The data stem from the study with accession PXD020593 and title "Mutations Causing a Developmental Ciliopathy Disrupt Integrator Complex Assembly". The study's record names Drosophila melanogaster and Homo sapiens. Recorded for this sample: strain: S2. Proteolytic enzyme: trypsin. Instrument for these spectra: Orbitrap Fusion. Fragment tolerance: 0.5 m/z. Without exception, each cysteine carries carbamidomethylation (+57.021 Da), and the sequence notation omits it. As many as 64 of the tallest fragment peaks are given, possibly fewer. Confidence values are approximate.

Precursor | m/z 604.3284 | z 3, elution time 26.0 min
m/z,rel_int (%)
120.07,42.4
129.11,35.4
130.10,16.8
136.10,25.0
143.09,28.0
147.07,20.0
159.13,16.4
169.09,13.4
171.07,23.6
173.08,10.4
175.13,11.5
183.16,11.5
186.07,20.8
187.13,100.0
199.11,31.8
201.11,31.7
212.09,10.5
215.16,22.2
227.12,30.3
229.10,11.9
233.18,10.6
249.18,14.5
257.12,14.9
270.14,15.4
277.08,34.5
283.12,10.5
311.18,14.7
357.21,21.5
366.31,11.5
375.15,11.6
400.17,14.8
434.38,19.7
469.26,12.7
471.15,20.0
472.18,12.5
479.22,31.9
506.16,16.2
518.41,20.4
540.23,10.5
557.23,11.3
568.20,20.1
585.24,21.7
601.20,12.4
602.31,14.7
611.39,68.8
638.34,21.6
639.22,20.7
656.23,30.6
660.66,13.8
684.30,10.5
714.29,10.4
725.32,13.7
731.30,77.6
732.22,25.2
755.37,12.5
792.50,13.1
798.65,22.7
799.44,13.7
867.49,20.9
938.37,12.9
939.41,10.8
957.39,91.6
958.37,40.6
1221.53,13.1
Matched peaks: y(1) +K 147.07; y(3) +PL 357.21; y(4) +N 471.15; y(6) +PY 731.30; y(6)++ 366.31; y(8) +PE 957.39; y(8)++ 479.22; b(2) +AN 186.07; b(3) +A 257.12; b(7) 585.24; b(8) +A 656.23; b(9) +V 755.37; y(6)-NH3 714.29; b(7)-NH3 568.20; b(8)-H2O 638.34; a(3) 229.10; a(7) 557.23; y(1)-H2O or b(3)++ 129.11; Y immonium 136.10; y(6) isotope 732.22; y(8) isotope 958.37
Suggested sequence: ANAVSAAAVVPEPYNPLK
How sure: 99%
Chemical formula: C82H131N21O25
Precursor mass error: +0.5 ppm
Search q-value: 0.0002
Protein: Caprin homolog (Capr, Q9I7D3)
Taxon: Drosophila melanogaster
Precursor neutral mass: 1809.963 Da
Stretches of unproven order: A1-N2, V4-A7, P11-E12, P13-Y14, P16-L17